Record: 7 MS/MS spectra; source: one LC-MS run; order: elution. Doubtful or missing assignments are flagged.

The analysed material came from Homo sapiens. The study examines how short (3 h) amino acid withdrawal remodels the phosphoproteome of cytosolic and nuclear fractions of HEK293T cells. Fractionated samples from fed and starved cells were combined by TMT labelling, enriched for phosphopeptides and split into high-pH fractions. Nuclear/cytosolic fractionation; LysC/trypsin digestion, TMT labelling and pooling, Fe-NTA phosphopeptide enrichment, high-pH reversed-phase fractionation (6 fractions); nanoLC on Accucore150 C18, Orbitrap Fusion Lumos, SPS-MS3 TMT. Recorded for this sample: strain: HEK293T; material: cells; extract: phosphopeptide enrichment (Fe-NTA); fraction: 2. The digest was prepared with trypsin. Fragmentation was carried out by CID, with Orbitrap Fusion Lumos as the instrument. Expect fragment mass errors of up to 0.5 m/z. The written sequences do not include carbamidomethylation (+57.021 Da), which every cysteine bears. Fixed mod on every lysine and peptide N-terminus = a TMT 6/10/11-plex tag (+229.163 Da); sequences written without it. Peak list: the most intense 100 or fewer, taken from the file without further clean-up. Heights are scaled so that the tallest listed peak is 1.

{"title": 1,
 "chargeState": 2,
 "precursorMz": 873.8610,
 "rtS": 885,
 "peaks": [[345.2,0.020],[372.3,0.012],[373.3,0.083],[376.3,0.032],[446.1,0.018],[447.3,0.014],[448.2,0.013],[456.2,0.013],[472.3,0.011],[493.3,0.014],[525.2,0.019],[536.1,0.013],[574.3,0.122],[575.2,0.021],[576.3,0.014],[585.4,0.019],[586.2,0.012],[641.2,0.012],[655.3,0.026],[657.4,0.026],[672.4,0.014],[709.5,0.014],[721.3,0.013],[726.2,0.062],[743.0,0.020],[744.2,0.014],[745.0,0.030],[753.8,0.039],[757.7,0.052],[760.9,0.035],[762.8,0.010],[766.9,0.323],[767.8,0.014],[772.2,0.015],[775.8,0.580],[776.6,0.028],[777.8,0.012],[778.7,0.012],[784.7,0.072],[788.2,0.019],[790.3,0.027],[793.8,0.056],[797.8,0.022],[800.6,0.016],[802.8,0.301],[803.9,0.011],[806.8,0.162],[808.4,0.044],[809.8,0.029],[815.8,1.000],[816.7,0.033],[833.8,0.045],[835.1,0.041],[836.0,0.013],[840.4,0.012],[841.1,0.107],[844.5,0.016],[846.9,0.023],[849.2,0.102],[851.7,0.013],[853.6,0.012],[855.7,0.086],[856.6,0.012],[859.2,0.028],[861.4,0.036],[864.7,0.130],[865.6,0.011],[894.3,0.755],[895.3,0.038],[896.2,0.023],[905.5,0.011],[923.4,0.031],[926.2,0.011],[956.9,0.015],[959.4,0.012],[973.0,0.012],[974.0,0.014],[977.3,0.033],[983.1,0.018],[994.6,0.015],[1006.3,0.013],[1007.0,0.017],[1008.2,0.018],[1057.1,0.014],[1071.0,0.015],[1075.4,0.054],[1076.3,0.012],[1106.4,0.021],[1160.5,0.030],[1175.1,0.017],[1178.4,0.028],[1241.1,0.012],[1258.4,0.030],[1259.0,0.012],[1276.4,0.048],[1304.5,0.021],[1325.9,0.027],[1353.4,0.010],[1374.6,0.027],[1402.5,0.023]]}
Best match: SESSTS(+79.97)AFST(+79.97)PTR, doubtful or SESS(+79.97)TSAFST(+79.97)PTR, doubtful or SES(+79.97)STSAFST(+79.97)PTR, doubtful or SESSTS(+79.97)AFS(+79.97)TPTR, doubtful
Peak labels (first sequence): 373.3 -> y3; 790.3 -> b6-H3PO4; 859.2 -> y7; 861.4 -> b7-H3PO4; 864.7 -> prec-H2O^2+; 1106.4 -> b8; 1276.4 -> b10-H3PO4; 1374.6 -> b10

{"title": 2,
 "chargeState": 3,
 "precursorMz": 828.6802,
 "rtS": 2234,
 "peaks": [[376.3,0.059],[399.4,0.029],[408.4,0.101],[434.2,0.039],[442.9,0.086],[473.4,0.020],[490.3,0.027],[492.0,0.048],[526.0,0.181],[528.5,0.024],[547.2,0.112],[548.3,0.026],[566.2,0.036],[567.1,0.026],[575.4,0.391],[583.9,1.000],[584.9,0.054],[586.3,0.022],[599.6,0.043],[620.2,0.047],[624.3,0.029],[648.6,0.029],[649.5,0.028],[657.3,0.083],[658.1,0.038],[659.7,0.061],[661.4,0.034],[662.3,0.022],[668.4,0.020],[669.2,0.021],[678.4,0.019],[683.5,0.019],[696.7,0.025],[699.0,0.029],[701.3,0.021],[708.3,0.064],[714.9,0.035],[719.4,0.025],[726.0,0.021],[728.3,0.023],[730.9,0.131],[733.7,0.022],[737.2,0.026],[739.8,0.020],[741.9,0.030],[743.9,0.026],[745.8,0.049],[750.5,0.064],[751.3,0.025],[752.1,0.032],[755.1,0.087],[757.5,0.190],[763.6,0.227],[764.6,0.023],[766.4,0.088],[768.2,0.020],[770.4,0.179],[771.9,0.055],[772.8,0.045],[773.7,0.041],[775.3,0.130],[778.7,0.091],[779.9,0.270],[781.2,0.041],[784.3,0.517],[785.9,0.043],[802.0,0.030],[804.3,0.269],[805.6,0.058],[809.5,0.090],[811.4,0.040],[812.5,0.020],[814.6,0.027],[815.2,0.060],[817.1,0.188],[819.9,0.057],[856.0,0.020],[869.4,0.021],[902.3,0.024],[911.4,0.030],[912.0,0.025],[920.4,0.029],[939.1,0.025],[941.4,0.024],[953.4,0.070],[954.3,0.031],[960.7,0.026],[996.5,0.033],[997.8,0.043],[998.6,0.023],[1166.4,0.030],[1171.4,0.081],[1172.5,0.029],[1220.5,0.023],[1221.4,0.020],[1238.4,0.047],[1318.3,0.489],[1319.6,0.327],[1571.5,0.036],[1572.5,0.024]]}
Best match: EGNT(+79.97)TEDDFPSS(+79.97)PGNGNK, tentative or EGNTT(+79.97)EDDFPSS(+79.97)PGNGNK, doubtful
Peak labels (first sequence): 376.3 -> y1; 408.4 -> y6^2+; 442.9 -> y7-H3PO4^2+; 490.3 -> y2; 547.2 -> y3; 548.3 -> y3 isotope; 583.9 -> y9^2+; 657.3 -> y10^2+; 661.4 -> y4; 714.9 -> y11^2+; 763.6 -> y12-H2O^2+ or y12-NH3^2+; 784.3 -> a5; 815.2 -> y6; 920.4 -> b15-H3PO4^2+; 941.4 -> b6; 1166.4 -> y9; 1171.4 -> b8; 1172.5 -> b8 isotope; 1220.5 -> b9-H3PO4; 1221.4 -> b9-H3PO4 isotope; 1318.3 -> b9; 1571.5 -> b12-H3PO4; 1572.5 -> b12-H3PO4 isotope

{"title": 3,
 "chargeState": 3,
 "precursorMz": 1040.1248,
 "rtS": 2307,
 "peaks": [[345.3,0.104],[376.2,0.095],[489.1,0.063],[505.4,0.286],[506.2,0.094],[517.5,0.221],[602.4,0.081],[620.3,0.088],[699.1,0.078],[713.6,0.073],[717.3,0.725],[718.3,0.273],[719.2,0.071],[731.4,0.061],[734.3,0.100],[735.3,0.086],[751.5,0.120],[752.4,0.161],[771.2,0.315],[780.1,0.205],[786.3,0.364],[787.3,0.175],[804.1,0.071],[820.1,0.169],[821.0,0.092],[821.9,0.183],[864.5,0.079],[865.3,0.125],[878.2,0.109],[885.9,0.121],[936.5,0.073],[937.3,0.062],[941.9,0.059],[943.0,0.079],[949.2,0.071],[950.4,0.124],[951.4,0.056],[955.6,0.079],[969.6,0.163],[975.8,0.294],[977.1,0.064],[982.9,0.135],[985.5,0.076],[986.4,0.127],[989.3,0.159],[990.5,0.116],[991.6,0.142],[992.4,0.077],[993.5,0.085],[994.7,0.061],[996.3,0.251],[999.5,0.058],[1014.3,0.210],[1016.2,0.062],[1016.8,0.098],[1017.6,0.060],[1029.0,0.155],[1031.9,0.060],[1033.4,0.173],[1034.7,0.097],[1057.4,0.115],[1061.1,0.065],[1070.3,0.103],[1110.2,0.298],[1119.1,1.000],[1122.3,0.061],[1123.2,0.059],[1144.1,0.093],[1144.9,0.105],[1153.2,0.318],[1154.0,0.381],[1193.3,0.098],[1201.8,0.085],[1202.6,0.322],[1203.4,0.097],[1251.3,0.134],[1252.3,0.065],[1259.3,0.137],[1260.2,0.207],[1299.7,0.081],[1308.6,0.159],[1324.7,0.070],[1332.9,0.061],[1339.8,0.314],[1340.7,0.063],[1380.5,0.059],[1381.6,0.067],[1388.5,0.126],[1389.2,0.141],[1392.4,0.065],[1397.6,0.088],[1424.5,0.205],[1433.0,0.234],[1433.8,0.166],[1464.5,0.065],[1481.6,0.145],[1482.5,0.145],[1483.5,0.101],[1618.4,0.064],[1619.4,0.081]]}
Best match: QENS(+79.97)SNSS(+79.97)PAPEPNSAVPSDGTEAK, tentative or QENSS(+79.97)NSS(+79.97)PAPEPNSAVPSDGTEAK, doubtful or QENSSNS(+79.97)S(+79.97)PAPEPNSAVPSDGTEAK, doubtful
Peak labels (first sequence): 376.2 -> y1; 517.5 -> y8^2+; 602.4 -> y10^2+; 734.3 -> y5; 751.5 -> y13^2+; 864.5 -> y15^2+; 936.5 -> y7; 1031.9 -> y18^2+; 1033.4 -> y8; 1144.1 -> b20-H3PO4^2+; 1193.3 -> b20^2+

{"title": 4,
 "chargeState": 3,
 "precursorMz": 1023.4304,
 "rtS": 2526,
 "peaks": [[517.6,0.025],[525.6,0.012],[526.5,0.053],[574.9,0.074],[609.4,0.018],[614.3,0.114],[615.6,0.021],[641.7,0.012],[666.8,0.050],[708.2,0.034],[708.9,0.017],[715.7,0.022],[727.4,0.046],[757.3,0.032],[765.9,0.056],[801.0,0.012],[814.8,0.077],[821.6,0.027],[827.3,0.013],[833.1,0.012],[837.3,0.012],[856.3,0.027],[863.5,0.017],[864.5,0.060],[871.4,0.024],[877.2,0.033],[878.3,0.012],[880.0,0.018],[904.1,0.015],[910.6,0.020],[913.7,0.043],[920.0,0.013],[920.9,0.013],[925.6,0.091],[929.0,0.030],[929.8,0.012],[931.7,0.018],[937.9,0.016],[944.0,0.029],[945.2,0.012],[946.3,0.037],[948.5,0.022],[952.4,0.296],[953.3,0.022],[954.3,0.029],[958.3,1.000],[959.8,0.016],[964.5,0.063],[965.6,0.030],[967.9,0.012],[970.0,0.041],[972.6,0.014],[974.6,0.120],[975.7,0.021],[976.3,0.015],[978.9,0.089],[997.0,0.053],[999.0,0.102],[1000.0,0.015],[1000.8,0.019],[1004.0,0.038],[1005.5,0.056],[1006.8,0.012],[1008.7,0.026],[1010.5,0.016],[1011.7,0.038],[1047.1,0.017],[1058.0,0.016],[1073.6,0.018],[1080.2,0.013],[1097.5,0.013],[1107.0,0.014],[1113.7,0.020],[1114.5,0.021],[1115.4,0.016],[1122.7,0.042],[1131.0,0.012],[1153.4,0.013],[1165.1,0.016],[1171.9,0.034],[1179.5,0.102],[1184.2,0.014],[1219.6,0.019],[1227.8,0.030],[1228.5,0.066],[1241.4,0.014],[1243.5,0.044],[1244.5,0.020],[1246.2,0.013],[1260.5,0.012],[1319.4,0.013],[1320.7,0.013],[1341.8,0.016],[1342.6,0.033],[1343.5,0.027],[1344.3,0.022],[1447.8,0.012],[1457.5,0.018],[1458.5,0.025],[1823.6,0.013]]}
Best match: SQTTTERDS(+79.97)DT(+79.97)DVEEEELPVENR, leaning or S(+79.97)QTTTERDSDT(+79.97)DVEEEELPVENR, doubtful or SQTTT(+79.97)ERDSDT(+79.97)DVEEEELPVENR, doubtful or SQTT(+79.97)TERDSDT(+79.97)DVEEEELPVENR, doubtful
Peak labels (first sequence): 574.9 -> b8^2+; 614.3 -> y5; 666.8 -> b10-H3PO4^2+; 727.4 -> y6; 757.3 -> b11-H3PO4^2+; 814.8 -> b12-H3PO4^2+; 856.3 -> y7; 864.5 -> b13-H3PO4^2+; 929.0 -> b14-H3PO4^2+; 1005.5 -> a7; 1114.5 -> y9; 1115.4 -> y9 isotope; 1122.7 -> b17-H3PO4^2+; 1179.5 -> b18-H3PO4^2+; 1243.5 -> y10; 1244.5 -> y10 isotope; 1342.6 -> y11; 1343.5 -> y11 isotope

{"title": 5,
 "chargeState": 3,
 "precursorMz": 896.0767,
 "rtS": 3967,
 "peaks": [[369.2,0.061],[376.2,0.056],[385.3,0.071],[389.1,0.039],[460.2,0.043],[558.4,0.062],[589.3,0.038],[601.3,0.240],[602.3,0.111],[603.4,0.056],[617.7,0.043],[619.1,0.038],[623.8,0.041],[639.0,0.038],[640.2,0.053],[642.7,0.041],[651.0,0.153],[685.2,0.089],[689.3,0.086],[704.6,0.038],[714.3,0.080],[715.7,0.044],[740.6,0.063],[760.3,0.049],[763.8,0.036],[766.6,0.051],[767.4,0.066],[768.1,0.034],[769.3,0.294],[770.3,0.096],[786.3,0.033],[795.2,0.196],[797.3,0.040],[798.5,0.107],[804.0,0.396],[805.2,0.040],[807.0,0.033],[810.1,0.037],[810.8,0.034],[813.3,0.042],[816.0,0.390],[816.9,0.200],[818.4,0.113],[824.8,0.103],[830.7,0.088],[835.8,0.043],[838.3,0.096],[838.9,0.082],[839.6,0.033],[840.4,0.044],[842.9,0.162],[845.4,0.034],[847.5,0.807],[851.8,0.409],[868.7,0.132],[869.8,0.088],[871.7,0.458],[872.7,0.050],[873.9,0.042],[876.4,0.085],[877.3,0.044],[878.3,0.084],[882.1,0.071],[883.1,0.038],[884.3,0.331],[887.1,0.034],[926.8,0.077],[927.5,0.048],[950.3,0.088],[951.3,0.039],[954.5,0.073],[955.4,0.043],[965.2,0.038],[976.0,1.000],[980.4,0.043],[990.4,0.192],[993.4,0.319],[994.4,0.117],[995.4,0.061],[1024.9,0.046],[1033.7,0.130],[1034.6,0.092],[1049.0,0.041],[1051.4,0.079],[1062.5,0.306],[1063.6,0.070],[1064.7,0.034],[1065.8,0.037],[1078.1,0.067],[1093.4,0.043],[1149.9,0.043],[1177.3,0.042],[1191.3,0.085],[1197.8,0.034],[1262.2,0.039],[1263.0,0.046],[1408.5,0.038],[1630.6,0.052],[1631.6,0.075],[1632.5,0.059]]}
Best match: DVATS(+79.97)PISPTENNTT(+79.97)PPDALTR, fairly confident or DVAT(+79.97)SPISPTENNTT(+79.97)PPDALTR, doubtful
Peak labels (first sequence): 460.2 -> y4; 769.3 -> y7; 770.3 -> y7 isotope; 798.5 -> y15-H3PO4^2+; 804.0 -> y14^2+; 818.4 -> b13^2+; 838.9 -> y15-NH3^2+ or y15-H2O^2+; 847.5 -> y15^2+; 868.7 -> b14^2+; 950.3 -> y8 or b15-H2O^2+; 993.4 -> b7; 994.4 -> b7 isotope; 1051.4 -> y9; 1062.5 -> b8-H2O; 1063.6 -> b8-H2O isotope; 1408.5 -> y12

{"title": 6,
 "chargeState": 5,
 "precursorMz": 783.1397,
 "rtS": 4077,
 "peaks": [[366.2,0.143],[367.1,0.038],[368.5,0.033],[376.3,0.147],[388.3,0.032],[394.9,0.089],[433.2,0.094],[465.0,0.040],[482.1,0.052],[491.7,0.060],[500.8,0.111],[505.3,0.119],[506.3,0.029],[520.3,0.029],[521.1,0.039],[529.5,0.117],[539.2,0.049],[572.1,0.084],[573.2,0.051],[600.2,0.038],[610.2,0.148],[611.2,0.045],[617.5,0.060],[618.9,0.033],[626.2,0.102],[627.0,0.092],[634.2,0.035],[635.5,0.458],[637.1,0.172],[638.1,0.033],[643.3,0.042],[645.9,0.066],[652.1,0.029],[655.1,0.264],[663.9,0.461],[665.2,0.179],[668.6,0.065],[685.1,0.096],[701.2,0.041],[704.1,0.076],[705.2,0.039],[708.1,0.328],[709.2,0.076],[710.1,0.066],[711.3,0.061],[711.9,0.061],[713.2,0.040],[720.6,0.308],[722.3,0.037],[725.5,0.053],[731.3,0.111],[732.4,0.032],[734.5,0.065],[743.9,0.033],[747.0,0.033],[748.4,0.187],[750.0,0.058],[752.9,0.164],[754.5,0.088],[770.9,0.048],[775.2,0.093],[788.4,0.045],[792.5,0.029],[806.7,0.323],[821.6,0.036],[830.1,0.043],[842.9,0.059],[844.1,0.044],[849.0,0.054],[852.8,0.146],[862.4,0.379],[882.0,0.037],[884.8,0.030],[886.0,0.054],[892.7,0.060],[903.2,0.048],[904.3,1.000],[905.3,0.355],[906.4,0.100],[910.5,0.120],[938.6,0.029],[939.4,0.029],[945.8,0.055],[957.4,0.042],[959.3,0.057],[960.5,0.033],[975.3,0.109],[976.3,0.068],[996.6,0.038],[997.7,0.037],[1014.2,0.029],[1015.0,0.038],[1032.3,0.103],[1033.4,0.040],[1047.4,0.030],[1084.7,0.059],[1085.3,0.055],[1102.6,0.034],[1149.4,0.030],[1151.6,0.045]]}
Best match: GGGGDMAEPS(+79.97)EAGDAPPDDGPPGELGPDGPDGPEEK, confident
Peak labels: 366.2 -> y4^2+; 376.3 -> y1; 394.9 -> y5^2+; 500.8 -> y7^2+; 505.3 -> y2; 506.3 -> y2 isotope; 529.5 -> y8^2+; 634.2 -> y3; 635.5 -> y10^2+; 663.9 -> y11^2+; 720.6 -> y12^2+; 731.3 -> y4; 732.4 -> y4 isotope; 775.2 -> b7; 788.4 -> y5; 862.4 -> y15^2+; 904.3 -> b8; 905.3 -> b8 isotope; 910.5 -> y16^2+

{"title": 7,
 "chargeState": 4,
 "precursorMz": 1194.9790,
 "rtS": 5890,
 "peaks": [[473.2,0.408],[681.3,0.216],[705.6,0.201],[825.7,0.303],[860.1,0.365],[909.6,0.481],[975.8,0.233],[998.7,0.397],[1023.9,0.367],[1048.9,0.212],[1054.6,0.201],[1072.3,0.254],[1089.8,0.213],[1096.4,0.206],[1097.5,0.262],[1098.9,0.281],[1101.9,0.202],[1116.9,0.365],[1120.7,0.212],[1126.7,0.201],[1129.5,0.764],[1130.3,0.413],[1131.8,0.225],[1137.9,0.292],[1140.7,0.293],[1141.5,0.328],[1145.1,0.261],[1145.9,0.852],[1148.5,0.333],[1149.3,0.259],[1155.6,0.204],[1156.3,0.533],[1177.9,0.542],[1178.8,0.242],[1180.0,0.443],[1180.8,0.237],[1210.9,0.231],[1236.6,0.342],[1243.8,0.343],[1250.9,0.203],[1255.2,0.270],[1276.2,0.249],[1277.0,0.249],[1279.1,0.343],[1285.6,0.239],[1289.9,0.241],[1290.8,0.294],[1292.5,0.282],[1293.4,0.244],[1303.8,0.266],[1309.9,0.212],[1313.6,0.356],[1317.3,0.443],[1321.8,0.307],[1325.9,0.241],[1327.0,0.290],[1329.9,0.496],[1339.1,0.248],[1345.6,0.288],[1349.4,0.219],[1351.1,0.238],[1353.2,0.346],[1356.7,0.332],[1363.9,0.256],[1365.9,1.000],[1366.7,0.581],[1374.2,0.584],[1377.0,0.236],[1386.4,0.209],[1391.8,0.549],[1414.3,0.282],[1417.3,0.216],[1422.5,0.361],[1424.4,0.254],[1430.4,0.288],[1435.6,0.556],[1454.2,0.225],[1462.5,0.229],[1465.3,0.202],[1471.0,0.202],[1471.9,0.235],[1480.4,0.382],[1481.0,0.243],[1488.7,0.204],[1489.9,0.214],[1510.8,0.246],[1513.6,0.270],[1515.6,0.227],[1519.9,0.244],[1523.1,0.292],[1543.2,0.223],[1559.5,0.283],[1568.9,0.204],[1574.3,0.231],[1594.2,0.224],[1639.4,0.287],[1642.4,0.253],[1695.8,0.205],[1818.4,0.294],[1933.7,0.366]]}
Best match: FSEM(+15.99)M(+15.99)NNMGGDEDVDLPEVDGADDDS(+79.97)QDSDDEKMPDLE, doubtful or FSEM(+15.99)MNNM(+15.99)GGDEDVDLPEVDGADDDS(+79.97)QDSDDEKMPDLE, doubtful or FSEM(+15.99)MNNM(+15.99)GGDEDVDLPEVDGADDDSQDS(+79.97)DDEKMPDLE, doubtful or FSEMM(+15.99)NNM(+15.99)GGDEDVDLPEVDGADDDS(+79.97)QDSDDEKMPDLE, doubtful
Peak labels (first sequence): 473.2 -> y4; 1145.9 -> y18^2+; 1243.8 -> b20^2+; 1285.6 -> b9-H2O; 1317.3 -> y22-H3PO4^2+ or y21^2+; 1356.7 -> b23-H2O^2+; 1365.9 -> b23^2+ or y22^2+; 1422.5 -> y23^2+; 1480.4 -> y24^2+ or b25^2+; 1933.7 -> b15